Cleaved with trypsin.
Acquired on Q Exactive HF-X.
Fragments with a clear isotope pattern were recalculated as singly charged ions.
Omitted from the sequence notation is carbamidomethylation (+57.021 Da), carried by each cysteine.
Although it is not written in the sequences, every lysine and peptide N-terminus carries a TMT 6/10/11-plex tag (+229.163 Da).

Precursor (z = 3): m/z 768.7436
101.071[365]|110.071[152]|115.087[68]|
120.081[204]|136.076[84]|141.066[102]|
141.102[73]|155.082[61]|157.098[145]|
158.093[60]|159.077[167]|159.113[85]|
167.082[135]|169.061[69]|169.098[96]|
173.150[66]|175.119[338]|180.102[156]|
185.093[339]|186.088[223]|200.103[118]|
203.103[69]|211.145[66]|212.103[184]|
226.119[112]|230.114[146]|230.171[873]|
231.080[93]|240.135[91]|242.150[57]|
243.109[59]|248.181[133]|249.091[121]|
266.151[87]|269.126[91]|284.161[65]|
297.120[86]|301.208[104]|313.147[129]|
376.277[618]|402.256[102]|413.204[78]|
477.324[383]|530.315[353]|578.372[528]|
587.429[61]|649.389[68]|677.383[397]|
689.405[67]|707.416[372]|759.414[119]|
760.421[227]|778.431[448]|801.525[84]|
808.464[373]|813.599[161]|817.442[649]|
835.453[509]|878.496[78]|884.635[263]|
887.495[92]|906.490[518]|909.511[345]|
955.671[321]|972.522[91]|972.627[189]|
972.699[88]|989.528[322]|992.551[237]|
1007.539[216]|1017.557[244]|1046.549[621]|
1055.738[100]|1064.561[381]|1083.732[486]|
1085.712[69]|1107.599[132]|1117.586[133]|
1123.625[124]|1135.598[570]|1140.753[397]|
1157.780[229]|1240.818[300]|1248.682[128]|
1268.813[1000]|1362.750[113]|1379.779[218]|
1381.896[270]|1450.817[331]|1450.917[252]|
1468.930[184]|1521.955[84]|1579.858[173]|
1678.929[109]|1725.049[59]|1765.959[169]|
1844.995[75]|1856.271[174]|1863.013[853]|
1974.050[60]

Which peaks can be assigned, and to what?
101.071: imm(Q)
120.081: imm(F)
212.103: int TGA-H2O
230.114: int TGA
230.171: tag ion
242.150: int GAI
301.208: b(1)
376.277: y(1)
402.256: b(2)
477.324: y(2)
530.315: b(3)
578.372: y(3)
649.389: a(4)
677.383: b(4)
689.405: y(4)-H2O
707.416: y(4)
760.421: b(5)-H2O
778.431: b(5)
808.464: y(5)
817.442: b(6)-H2O
835.453: b(6)
878.496: a(7)
906.490: b(7)
909.511: y(6)
989.528: b(8)-H2O
992.551: y(7)-CH4SO
1007.539: b(8)
1046.549: b(9)-H2O
1064.561: b(9)
1107.599: a(10)
1117.586: b(10)-H2O
1135.598: b(10)
1248.682: b(11)

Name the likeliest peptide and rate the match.
ATQFTGATGAIM(ox)TTETTK (99%)

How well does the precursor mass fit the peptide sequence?
The computed m/z is 768.7434; the error is therefore +0.2 ppm.

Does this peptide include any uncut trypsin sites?
No.

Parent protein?
Desmoglein-2 (DSG2, Q14126), residues 729 to 746.

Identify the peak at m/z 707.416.
The m/z 707.416 peak is y(4), meaning the last 4 residues (ETTK), charge 1+.